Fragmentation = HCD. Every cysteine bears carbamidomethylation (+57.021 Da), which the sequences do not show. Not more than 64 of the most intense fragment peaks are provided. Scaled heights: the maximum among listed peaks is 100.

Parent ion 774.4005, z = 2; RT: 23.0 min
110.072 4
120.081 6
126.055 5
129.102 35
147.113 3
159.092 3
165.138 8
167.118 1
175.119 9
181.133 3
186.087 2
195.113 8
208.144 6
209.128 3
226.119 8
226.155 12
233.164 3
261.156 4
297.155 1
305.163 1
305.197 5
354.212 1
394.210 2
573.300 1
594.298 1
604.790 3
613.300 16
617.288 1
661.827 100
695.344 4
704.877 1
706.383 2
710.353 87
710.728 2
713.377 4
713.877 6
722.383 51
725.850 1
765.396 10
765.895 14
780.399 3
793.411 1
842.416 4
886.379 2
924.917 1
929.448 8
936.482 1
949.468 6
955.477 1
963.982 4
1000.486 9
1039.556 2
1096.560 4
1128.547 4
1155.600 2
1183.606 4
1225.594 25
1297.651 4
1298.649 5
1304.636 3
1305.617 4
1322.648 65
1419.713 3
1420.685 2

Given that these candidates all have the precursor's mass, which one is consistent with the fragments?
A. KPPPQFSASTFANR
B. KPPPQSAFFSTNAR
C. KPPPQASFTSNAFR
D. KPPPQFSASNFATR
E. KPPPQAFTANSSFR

Answer: C
Matches (b and y ions) = 11 for A, 13 for B, 15 for C, 11 for D and 11 for E.

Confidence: almost certain
Fragment annotation:
175.119 y1 +R
594.298 y5
695.344 y6 +T
842.416 y7 +F
929.448 y8 +S
1000.486 y9 +A
1128.547 y10 +Q
1225.594 y11 +P
613.300 y11^2
1322.648 y12 +P
661.827 y12^2
1419.713 y13 +P
710.353 y13^2
226.155 b2 +KP
706.383 b7
305.163 y2-NH3
604.790 y11-NH3^2
1304.636 y12-H2O
1305.617 y12-NH3
208.144 b2-H2O
209.128 b2-NH3
305.197 b3-H2O
765.396 prec-H2O^2
765.895 prec-NH3^2
167.118 internal PP-CO
186.087 internal NA
195.113 internal PP
226.119 internal PQ
297.155 internal PQA
394.210 internal PPQA
120.081 Imm-F